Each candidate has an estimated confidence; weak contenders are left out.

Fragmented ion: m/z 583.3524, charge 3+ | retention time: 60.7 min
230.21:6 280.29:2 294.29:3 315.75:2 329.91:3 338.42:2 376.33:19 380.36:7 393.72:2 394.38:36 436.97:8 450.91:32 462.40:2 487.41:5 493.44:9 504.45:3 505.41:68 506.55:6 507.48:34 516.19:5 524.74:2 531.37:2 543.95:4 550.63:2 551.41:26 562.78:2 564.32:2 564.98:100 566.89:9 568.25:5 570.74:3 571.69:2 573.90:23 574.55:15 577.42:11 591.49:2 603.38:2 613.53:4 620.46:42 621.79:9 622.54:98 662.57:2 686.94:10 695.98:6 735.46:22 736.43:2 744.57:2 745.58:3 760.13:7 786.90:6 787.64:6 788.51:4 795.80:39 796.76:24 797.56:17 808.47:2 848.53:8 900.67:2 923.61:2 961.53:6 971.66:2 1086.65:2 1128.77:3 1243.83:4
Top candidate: (+229.16)-K(+229.16)ALEDIDEK(+229.16) (prob. 0.80); alternatively (+229.16)-K(+229.16)AELDIDEK(+229.16) (prob. 0.10); alternatively (+229.16)-K(+229.16)ALEIDDEK(+229.16) (prob. 0.05)
The peaks leave doubt about the order of one residue pair.
Neutral mass: 1747.035 Da
Fragment assignments (top candidate):
ion	m/z
y1	376.33
y2	505.41
y3	620.46
y5	848.53
b1^2+	294.29
b2^2+	329.91
b4	900.67
b4^2+	450.91
b6	1128.77
b6^2+	564.98
b7	1243.83
b7^2+	622.54
b8^2+	686.94
y2-H2O	487.41
y3-NH3	603.38
precursor-H2O^3+	577.42
y2 isotope	506.55

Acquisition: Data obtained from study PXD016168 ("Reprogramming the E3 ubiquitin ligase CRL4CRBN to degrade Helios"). Species of origin: Homo sapiens. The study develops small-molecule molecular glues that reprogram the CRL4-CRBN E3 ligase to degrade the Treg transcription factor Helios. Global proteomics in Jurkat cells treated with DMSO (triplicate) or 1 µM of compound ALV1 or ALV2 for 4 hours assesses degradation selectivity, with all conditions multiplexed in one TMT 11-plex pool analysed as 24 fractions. Recorded for this sample: run type: fraction series; strain: Jurkat; material: cells; health: T-cell acute lymphoblastic leukemia cell line; time: 4 hours; tmt channels: vehicle (DMSO) x3, ALV1 1 µM, ALV2 1 µM; fraction: 21. Protein cleavage by trypsin. Acquired on Orbitrap Fusion Lumos with CID. MS2 resolution: low (0.5 m/z tolerance).